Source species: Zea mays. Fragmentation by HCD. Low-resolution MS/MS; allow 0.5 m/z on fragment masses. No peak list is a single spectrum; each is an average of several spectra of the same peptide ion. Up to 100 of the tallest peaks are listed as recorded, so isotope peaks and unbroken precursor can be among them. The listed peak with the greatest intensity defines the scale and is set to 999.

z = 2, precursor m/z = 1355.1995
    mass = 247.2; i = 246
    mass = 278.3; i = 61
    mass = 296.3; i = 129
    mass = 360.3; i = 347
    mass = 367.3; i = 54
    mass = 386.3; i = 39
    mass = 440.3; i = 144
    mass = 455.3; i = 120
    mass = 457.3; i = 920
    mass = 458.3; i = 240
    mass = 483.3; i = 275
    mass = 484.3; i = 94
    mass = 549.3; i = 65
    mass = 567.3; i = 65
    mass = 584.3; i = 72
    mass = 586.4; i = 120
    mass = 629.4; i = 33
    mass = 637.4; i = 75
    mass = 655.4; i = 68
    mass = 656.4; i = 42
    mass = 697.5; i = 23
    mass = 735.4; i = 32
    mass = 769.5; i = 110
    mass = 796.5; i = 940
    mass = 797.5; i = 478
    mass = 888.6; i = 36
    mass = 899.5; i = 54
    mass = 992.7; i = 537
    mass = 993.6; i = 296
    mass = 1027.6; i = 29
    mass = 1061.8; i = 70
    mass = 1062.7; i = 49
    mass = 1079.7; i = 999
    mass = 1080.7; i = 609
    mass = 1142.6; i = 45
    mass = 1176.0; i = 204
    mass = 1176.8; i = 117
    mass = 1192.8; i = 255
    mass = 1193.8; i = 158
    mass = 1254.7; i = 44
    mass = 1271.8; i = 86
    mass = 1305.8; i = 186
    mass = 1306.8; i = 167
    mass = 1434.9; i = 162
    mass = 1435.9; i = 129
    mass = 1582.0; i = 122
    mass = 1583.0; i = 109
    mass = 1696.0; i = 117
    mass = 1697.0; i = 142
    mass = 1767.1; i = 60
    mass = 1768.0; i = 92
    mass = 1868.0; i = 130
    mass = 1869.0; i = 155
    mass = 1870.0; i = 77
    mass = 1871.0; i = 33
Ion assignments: y5 at 586.4 | y7 at 796.5 | y9 at 992.7 | y10 at 1079.7 | y11 at 1192.8 | y12 at 1305.8 | y13 at 1434.9 | y14 at 1582.0 | y15 at 1696.0 | y16 at 1767.1 | y17 at 1868.0 | y22++ at 1176.0 | b2 at 247.2 | b6 at 629.4 | y3 or b3 at 360.3 | y4-NH3 or b4-NH3 at 440.3 | y4 or b4 at 457.3 | y7 isotope at 797.5 | y9 isotope at 993.6 | y10 isotope at 1080.7 | y11 isotope at 1193.8 | y12 isotope at 1306.8 | y13 isotope at 1435.9 | y14 isotope at 1583.0 | y15 isotope at 1697.0 | y17 isotope at 1869.0
Possible peptides:
1. M[Oxidation]VLPGDNVTANFELISPVPLEPGQR (very strong, 99%)
Mods: oxidation on M1 | Calculated monoisotopic mass: 2708.3844 Da | Bonds covered: 14 of 24 | Order not shown by the fragments: M1-V2, P4-D6, N7-V8, P17-V18, P19-L20, E21-R25